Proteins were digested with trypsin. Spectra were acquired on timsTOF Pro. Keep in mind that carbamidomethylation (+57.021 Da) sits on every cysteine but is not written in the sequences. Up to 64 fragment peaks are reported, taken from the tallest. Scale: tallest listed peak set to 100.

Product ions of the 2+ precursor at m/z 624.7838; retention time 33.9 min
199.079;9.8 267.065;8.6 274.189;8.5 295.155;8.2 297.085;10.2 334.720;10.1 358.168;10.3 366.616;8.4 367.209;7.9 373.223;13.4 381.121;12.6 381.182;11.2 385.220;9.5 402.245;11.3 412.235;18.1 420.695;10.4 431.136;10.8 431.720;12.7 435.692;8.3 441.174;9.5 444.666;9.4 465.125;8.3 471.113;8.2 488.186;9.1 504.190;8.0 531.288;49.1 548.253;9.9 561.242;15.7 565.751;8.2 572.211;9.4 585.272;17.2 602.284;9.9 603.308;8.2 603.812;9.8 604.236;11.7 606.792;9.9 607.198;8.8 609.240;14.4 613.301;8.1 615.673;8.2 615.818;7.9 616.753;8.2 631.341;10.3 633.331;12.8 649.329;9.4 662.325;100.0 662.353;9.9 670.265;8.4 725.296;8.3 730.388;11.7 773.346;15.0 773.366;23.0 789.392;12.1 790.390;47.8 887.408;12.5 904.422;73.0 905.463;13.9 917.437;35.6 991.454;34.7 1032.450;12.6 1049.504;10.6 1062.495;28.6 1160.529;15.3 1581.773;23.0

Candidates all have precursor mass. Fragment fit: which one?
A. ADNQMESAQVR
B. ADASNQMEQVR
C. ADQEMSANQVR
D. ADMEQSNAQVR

Answer: B
Number of matched b and y ions: 3 for A, 8 for B, 3 for C and 3 for D.

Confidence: 0.99
Peak annotations: [(274.189, "y2"), (385.220, "y3-NH3"), (402.245, "y3"), (441.174, "b5-H2O"), (531.288, "y4"), (662.325, "y5"), (773.366, "y6-NH3"), (790.390, "y6"), (887.408, "y7-NH3"), (904.422, "y7"), (991.454, "y8"), (1062.495, "y9")]